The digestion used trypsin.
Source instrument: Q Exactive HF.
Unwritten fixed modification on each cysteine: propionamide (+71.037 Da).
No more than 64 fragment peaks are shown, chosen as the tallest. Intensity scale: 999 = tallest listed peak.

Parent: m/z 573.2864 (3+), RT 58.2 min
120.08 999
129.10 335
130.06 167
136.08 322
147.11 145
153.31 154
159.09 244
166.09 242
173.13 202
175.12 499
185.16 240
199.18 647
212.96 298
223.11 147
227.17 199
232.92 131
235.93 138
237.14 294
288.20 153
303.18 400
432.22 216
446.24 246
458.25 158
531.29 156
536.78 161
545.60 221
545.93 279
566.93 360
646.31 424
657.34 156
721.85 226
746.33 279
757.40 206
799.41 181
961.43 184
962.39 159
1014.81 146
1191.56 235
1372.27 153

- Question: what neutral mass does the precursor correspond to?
  The neutral mass is 1716.837 Da, from (m/z − 1.00728) × 3.

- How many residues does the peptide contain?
  The peptide is 13 residues long.

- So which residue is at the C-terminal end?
  R, arginine.

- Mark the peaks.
  175.12 -> y1 +R | 303.18 -> y2 +Q | 432.22 -> y3 +E | 531.29 -> y4 +V | 646.31 -> y5 +D | 961.43 -> y7 +WE | 746.33 -> y11(2+) | 227.17 -> b2 +II | 757.40 -> b6 | 536.78 -> b8(2+) +WE | 199.18 -> a2 | 237.14 -> internal VH | 120.08 -> F immonium | 159.09 -> W immonium

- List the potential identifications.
  IIVHFM(+15.99)WEDVEQR
Probability correct: 0.99
Alternative assignments: none close

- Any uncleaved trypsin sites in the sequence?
  No site was missed.

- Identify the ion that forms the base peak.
  Ion: F immonium. m/z: 120.08. Corresponds to the immonium ion of phenylalanine.

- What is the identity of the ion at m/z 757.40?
  The peak at m/z 757.40 is assigned to b6, which represents the first 6 residues (IIVHFM), charge 1+.

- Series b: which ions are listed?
  b2, b6 and b8.